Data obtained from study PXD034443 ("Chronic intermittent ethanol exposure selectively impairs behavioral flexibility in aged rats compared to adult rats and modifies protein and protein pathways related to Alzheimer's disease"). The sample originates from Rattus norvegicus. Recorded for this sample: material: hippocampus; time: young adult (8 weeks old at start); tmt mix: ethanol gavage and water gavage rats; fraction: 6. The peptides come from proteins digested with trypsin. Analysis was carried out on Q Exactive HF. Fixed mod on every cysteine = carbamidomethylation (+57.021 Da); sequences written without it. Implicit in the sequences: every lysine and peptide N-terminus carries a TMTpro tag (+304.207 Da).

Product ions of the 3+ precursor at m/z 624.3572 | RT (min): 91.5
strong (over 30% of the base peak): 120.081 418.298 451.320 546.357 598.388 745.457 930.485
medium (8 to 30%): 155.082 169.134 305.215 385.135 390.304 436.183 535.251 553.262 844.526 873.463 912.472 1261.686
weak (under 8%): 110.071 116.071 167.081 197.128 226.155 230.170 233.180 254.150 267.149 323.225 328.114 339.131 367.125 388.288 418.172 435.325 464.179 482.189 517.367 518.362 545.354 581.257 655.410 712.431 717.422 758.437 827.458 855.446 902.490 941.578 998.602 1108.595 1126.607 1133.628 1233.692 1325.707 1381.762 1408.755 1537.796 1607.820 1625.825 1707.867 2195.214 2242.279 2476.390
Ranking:
#1 IQPN[Deamidated]DGPVFFK	98%
PTMs: deamidation on N4
Mass error: +0.6 ppm
Backbone bonds with an ion: 9 of 10
Stretches of unproven order: P3-N4
Peak annotations:
| m/z | ion |
|---|---|
| 451.320 | y1 +K |
| 598.388 | y2 +F |
| 745.457 | y3 +F |
| 844.526 | y4 +V |
| 941.578 | y5 +P |
| 998.602 | y6 +G |
| 1325.707 | y9 +PN[Deamidated]D |
| 418.298 | b1 +I |
| 546.357 | b2 +Q |
| 758.437 | b4 +PN[Deamidated] |
| 873.463 | b5 +D |
| 930.485 | b6 +G |
| 1126.607 | b8 +PV |
| 855.446 | b5-H2O |
| 912.472 | b6-H2O |
| 1108.595 | b8-H2O |
| 390.304 | a1 |
| 518.362 | a2 |
| 902.490 | a6 |
| 155.082 | int GP |
| 169.134 | int PV-CO |
| 197.128 | int PV |
| 254.150 | int GPV |
| 328.114 | int PN[Deamidated]D |
| 385.135 | int PN[Deamidated]DG |
| 482.189 | int PN[Deamidated]DGP |
| 581.257 | int PN[Deamidated]DGPV |
| 120.081 | imm(F) |
| 305.215 | whole tag |